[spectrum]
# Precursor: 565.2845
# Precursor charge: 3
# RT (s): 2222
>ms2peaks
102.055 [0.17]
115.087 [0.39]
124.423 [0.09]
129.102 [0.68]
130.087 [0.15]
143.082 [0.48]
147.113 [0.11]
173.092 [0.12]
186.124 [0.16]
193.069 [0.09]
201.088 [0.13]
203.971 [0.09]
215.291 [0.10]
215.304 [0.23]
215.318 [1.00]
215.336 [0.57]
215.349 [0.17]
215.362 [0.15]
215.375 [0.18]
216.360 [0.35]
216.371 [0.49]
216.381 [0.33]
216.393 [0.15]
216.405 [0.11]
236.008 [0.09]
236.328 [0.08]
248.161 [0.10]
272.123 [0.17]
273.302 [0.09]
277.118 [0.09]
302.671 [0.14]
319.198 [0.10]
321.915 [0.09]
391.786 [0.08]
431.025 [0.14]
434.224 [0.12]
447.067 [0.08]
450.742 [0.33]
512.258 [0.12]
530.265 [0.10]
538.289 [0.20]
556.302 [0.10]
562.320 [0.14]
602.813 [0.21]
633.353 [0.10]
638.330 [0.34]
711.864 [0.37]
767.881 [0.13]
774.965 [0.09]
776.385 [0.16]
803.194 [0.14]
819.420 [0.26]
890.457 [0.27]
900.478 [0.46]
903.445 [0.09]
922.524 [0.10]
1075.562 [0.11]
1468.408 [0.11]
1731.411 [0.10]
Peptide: AAEFAEGKAGEAKDATK
Match probability: 99%
Modified residues: none
Calculated mass: 1692.8319 Da
Explained intensity: 38%
Bonds covered: 13 of 16
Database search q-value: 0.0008
Assigned peaks: 102.06 imm E, 115.09 a2, 129.10 y1-H2O, 130.09 y1-NH3, 143.08 b2, 147.11 y1, 248.16 y2, 272.12 b3, 319.20 y3, 434.22 y4, 538.29 y11++, 562.32 y5, 602.81 y12++, 633.35 y6, 638.33 y13++, 711.86 y14++, 776.39 y15++, 819.42 y8, 890.46 y9

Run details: Species sampled: Arabidopsis thaliana. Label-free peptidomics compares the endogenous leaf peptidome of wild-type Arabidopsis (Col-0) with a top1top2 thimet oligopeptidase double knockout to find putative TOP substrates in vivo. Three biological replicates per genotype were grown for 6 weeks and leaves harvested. Sample details: strain: Col-0; material: leaf (rosette); genotype: wild type; time: 6 weeks; extract: TCA/acetone extract, SCX peptide enrichment. Proteolysis was carried out with trypsin. Mass spectrometer: Q Exactive HF-X.